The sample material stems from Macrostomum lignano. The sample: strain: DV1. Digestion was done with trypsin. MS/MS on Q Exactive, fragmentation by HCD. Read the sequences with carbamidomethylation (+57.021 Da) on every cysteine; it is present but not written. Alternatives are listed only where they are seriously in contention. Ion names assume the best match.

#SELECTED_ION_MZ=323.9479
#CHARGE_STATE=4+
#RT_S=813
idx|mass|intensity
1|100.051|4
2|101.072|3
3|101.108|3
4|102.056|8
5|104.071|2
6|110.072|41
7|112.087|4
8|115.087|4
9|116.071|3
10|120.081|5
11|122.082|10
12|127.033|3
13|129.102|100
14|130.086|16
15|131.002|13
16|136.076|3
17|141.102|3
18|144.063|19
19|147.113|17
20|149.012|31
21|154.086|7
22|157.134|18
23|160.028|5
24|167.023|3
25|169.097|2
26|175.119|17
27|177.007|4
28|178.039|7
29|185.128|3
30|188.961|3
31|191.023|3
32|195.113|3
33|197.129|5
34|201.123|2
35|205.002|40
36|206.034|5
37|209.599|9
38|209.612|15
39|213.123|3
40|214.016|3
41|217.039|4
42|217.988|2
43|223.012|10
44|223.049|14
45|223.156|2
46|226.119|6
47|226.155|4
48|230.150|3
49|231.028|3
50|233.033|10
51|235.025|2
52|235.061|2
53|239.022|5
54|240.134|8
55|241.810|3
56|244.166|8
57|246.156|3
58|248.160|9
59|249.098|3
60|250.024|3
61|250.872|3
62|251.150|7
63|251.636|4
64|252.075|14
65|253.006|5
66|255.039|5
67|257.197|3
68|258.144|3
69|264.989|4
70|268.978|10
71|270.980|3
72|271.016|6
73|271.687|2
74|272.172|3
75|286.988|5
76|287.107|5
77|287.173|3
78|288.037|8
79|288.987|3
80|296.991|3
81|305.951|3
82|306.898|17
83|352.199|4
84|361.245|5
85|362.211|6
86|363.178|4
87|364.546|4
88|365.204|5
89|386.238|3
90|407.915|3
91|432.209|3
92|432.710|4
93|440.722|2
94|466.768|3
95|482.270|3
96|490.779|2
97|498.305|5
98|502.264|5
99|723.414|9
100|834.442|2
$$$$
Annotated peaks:
| m/z | ion |
|---|---|
| 147.113 | y1 |
| 248.160 | y2 |
| 361.245 | y3 |
| 498.305 | y4 |
| 723.414 | y6 |
| 362.211 | y6^2+ |
| 241.810 | y6^3+ |
| 490.779 | y8^2+ |
| 407.915 | y10^3+ |
| 185.128 | b2 |
| 466.768 | b8^2+ |
| 129.102 | y1-H2O |
| 130.086 | y1-NH3 |
| 230.150 | y2-H2O |
| 116.071 | y2-NH3^2+ |
| 834.442 | y7-H2O |
| 482.270 | y8-NH3^2+ |
| 157.134 | a2 |
| 352.199 | int(HLT) |
| 363.178 | int(PQH) |
| 386.238 | int(KKE) |
| 101.072 | imm. Q |
| 101.108 | imm. K |
| 102.056 | imm. E |
| 110.072 | imm. H |
Peptide candidates:
1. ALKKEPQHLTK: near certain, 99%
Molecular formula: C58H101N17O16; Calculated mass: 1291.7612 Da; Precursor error: +1.0 ppm; Intensity explained: 37%; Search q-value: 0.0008; Precursor neutral mass: 1291.762 Da; Order taken from the database: K4-E5, P6-Q7